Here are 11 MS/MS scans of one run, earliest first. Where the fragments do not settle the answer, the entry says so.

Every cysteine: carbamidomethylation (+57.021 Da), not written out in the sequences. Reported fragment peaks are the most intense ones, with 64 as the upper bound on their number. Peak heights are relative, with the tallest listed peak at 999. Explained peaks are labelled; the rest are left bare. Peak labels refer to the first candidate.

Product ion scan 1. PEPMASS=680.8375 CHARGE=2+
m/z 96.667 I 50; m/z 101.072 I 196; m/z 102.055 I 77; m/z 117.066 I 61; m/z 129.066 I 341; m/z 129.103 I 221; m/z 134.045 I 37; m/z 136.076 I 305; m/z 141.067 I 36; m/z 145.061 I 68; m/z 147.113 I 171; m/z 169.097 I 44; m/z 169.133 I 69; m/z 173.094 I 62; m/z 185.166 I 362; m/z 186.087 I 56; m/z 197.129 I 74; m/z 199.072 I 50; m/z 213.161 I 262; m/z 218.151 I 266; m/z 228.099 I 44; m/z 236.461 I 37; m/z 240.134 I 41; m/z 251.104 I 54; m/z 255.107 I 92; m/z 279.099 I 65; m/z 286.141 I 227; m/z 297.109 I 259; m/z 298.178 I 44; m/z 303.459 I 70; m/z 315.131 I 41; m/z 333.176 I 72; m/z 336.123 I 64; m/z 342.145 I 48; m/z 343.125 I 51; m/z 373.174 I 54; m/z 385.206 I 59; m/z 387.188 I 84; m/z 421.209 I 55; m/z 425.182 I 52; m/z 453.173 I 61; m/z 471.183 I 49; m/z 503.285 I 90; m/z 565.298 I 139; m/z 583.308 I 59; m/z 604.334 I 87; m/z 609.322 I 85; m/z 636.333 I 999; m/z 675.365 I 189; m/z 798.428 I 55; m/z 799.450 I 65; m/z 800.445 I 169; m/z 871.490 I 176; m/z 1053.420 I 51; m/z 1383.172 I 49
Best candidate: none found

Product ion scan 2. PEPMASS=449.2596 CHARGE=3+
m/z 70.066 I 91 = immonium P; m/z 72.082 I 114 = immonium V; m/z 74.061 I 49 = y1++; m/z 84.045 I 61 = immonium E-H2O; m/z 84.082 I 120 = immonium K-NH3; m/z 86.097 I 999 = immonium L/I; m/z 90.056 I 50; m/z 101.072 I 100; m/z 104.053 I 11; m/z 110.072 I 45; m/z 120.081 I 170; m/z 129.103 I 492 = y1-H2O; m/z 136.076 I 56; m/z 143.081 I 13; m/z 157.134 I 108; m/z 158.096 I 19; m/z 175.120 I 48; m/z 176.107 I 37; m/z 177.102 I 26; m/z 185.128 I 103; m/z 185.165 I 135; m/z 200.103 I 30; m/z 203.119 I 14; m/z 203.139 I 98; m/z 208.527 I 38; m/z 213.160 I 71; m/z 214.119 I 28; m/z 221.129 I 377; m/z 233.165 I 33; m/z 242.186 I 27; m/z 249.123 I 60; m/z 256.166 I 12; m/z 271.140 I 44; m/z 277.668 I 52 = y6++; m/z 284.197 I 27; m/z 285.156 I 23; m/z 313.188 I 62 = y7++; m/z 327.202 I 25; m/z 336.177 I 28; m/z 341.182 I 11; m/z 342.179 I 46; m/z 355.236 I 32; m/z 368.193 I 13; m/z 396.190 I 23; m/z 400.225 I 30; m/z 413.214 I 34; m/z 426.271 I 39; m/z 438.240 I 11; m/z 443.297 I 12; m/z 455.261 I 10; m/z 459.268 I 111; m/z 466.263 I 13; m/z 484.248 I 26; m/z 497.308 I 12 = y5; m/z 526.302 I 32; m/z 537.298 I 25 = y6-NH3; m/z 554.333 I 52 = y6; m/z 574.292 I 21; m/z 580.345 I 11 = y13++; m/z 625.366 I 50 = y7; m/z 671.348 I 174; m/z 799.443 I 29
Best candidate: GELGPPGLAGPVGPK (outside chance)

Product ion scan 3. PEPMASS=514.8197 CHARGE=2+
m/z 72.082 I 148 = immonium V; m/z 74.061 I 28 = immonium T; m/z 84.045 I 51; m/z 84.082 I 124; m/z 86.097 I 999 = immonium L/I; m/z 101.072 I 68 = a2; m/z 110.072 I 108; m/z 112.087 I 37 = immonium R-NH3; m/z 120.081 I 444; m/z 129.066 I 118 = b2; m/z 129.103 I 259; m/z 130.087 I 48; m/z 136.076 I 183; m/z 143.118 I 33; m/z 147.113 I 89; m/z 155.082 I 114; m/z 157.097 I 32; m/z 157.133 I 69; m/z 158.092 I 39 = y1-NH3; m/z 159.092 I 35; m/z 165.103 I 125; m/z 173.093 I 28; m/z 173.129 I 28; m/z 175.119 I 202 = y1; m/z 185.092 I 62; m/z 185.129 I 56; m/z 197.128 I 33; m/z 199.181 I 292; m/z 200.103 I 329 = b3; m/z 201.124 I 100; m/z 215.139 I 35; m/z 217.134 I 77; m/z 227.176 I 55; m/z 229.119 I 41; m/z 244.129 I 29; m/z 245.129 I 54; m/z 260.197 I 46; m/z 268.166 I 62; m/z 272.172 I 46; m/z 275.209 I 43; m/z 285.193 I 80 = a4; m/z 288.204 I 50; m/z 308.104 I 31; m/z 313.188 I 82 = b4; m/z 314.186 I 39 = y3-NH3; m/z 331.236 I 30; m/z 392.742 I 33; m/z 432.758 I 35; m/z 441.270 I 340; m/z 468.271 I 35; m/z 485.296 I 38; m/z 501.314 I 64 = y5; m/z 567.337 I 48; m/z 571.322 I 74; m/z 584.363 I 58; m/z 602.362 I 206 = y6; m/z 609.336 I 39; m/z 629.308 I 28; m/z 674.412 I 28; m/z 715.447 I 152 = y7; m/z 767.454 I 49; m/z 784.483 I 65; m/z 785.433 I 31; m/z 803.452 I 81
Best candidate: GAALITAVGVR as its M+1 isotope (probable)
Calculated mass: 1026.6186 Da | Order taken from the database: G1-A2, A7-V10

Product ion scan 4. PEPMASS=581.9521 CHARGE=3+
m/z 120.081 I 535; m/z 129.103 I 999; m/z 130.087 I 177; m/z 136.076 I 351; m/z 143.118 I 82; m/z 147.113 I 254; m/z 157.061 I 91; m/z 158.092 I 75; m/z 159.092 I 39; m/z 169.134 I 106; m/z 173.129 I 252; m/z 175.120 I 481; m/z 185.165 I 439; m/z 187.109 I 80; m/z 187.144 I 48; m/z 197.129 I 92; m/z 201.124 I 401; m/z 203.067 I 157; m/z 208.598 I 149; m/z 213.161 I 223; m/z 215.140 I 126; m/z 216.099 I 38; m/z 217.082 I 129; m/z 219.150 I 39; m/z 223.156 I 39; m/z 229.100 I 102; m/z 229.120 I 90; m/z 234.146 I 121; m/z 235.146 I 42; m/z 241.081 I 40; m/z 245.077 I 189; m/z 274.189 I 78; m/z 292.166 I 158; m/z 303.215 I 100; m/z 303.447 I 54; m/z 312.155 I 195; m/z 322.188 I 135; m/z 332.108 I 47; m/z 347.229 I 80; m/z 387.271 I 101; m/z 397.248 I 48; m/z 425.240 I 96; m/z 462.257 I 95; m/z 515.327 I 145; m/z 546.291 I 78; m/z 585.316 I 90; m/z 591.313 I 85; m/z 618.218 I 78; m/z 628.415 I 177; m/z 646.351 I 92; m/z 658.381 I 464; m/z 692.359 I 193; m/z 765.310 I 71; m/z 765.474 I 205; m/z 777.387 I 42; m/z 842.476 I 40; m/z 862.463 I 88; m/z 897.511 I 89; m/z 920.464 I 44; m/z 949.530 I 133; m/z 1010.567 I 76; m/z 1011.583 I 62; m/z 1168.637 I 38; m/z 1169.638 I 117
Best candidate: not identified

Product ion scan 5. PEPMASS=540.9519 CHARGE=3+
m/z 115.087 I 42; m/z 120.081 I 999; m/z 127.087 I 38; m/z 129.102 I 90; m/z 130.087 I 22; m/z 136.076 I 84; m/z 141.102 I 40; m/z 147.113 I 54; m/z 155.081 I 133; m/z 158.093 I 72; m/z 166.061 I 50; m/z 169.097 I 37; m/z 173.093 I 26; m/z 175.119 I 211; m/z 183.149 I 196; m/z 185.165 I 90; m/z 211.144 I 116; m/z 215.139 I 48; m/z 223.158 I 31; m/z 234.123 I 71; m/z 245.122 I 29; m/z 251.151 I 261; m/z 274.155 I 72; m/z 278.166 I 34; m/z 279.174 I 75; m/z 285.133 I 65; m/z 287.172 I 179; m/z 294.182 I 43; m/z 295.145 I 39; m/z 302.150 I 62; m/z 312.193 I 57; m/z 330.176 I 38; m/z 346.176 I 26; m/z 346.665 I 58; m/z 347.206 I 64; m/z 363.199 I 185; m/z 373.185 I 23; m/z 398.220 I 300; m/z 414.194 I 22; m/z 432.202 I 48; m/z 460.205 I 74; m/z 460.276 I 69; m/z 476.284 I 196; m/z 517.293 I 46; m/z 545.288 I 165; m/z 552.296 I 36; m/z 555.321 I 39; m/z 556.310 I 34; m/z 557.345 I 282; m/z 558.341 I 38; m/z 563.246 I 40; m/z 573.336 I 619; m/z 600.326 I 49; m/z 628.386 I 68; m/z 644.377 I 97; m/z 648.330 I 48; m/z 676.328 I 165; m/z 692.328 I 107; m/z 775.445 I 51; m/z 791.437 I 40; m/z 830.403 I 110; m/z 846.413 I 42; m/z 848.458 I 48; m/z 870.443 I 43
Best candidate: none found

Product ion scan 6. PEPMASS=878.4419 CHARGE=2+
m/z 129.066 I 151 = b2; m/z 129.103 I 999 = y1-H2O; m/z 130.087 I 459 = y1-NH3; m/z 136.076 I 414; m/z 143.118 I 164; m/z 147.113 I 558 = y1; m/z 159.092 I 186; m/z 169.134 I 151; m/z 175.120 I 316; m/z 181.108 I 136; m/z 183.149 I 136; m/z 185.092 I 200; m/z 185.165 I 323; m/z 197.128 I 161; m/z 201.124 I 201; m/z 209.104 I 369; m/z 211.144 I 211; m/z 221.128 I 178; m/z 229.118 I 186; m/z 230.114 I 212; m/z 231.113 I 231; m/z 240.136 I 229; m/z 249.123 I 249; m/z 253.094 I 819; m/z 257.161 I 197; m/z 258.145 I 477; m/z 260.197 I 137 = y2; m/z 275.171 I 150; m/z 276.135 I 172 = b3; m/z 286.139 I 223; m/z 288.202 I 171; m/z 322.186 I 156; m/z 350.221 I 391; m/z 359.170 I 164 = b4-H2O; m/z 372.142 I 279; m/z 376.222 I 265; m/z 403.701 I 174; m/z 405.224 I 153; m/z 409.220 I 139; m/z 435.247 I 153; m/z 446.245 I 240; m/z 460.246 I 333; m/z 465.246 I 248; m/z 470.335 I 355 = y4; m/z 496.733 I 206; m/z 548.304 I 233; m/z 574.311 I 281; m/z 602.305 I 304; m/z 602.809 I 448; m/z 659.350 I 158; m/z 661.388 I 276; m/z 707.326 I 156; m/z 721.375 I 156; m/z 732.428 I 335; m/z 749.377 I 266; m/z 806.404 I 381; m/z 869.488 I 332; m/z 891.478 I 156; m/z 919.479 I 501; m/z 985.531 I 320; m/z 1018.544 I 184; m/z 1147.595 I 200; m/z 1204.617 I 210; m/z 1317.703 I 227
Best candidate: GAFTFQGSMIDMPLLK (uncertain)
Probably co-isolated: VIHDHFGIVEGLM[+15.9949]TTVHAITATQK (3+, m/z 878.80): y2 275.171, b3 350.221, y3 376.222, b4 465.246, y5 548.304, b5 602.305, y6 661.388, y7 732.428, b6 749.377, y8 869.488, b8 919.479, b9 1018.544, b10 1147.595, b11 1204.617, b12 1317.703

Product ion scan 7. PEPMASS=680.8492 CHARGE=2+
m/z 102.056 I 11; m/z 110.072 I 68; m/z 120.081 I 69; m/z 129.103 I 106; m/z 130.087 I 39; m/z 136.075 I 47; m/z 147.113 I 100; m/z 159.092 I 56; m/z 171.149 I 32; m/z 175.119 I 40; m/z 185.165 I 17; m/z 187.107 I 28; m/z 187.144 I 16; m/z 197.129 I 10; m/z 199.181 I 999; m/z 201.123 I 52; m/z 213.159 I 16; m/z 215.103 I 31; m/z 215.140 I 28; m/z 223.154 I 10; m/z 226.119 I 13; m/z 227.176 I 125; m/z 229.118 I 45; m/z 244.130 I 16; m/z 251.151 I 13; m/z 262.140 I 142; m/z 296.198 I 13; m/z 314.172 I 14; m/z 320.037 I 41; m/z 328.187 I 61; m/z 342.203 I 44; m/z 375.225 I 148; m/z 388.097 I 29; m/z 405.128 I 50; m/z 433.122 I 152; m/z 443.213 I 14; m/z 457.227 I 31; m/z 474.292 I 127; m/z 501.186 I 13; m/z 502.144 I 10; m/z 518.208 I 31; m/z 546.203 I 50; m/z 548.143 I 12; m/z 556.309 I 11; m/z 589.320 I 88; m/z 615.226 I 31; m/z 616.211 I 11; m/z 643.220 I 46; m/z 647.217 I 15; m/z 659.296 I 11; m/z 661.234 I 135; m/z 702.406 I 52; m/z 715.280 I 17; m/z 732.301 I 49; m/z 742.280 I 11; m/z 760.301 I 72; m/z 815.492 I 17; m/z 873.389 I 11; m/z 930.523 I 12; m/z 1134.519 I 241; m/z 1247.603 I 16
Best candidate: unassigned

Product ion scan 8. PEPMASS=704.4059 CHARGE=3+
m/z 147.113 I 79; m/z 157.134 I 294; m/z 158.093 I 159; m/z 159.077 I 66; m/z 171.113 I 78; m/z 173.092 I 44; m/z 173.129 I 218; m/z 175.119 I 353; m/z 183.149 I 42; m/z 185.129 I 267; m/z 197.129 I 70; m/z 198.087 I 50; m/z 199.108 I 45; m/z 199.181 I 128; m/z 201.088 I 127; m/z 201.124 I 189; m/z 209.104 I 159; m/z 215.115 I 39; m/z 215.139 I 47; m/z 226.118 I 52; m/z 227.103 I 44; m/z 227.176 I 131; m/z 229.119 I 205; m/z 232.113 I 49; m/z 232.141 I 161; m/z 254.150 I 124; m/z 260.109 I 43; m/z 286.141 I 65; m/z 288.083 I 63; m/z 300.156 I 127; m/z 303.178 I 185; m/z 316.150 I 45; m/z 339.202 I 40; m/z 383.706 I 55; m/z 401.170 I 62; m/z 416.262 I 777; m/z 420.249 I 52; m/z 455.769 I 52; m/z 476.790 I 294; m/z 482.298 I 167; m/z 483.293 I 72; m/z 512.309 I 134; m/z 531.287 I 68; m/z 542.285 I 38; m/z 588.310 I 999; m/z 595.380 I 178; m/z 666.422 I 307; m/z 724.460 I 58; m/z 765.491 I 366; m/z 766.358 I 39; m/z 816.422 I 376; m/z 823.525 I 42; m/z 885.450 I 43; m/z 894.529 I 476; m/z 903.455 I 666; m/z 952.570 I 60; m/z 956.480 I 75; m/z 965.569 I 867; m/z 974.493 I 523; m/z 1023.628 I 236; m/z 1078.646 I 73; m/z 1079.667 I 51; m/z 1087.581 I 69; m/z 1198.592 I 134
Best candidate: no reliable match

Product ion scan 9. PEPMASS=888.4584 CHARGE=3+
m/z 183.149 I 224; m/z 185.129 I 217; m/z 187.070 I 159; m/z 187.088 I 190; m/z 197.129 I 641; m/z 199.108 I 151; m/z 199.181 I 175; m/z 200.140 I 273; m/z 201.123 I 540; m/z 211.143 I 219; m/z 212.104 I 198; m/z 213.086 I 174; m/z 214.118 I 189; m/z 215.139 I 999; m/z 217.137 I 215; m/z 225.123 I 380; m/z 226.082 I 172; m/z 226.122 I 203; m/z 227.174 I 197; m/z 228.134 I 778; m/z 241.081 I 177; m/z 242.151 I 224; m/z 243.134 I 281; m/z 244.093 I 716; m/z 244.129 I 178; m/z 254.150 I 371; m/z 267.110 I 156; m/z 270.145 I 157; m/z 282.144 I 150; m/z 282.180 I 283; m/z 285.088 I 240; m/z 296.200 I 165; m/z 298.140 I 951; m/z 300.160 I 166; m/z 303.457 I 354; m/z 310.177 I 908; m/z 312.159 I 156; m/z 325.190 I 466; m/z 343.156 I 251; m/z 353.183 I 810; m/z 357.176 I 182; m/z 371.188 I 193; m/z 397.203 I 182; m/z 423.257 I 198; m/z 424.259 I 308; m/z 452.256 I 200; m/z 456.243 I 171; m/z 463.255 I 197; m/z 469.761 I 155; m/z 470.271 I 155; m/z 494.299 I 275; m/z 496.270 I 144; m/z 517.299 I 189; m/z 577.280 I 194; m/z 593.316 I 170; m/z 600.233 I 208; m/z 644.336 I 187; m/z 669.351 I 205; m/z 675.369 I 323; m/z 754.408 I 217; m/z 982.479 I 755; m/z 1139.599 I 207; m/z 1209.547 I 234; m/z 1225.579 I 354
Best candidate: unknown

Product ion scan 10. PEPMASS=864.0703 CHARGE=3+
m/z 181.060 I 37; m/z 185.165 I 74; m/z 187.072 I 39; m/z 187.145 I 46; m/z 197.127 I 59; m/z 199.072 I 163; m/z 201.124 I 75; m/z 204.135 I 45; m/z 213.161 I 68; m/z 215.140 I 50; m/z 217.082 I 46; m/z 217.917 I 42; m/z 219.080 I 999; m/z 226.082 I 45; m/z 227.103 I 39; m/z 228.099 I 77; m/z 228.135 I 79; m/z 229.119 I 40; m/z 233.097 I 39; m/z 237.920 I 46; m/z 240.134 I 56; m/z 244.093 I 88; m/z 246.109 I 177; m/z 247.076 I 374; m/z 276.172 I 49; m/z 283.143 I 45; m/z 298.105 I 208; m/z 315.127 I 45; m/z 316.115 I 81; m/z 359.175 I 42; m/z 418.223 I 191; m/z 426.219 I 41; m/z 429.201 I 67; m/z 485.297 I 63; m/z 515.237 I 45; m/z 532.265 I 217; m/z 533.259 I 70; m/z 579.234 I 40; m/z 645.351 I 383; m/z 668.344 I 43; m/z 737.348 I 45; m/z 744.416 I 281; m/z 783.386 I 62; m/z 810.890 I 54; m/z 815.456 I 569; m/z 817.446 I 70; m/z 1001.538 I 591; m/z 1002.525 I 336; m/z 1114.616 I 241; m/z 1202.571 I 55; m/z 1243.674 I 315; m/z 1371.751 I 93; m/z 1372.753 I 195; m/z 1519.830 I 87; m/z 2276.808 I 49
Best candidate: not identified

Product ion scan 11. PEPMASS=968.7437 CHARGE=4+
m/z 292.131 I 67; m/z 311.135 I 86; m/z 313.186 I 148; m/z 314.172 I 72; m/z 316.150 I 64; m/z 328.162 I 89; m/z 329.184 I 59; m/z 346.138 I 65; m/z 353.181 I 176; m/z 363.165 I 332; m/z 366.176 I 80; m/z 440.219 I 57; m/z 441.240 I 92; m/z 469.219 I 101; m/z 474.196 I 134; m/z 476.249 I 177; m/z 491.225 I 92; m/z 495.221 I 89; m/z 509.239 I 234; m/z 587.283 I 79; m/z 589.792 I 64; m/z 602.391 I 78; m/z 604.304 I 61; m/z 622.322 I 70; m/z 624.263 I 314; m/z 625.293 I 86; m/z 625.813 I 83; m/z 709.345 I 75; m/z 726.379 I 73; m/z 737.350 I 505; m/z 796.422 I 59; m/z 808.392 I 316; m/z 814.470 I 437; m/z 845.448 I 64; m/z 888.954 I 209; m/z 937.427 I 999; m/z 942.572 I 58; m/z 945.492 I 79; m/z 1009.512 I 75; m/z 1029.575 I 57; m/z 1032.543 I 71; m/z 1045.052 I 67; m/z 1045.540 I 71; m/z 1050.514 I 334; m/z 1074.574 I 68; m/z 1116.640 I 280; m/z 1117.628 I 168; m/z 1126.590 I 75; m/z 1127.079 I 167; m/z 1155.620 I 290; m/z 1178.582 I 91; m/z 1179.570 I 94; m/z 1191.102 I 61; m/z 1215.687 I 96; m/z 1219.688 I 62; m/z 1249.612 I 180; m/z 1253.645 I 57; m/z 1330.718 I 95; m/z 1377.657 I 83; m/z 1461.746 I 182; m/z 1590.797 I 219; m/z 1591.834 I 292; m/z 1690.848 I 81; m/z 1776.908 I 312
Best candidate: no peptide assigned

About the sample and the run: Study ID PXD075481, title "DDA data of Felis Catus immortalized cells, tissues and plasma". The analysed material came from Felis catus. Resource study building a PeptideAtlas of the domestic cat proteome from immortalized feline cell lines, several tissues and serum using DDA proteomics. Tissues come from a single healthy cat, acquired as technical replicate runs; the aim is identification coverage, not comparison between groups. Tissue homogenized in 8 M urea, reduced (TCEP), alkylated (iodoacetamide), trypsin digested, C18 cleaned; nanoLC DDA on Q Exactive HF, mostly 4 h gradients, three replicate runs per tissue. The sample: material: brain tissue; health: healthy. Peptides were generated by digestion with trypsin. Acquisition details: instrument Q Exactive HF, fragmentation HCD.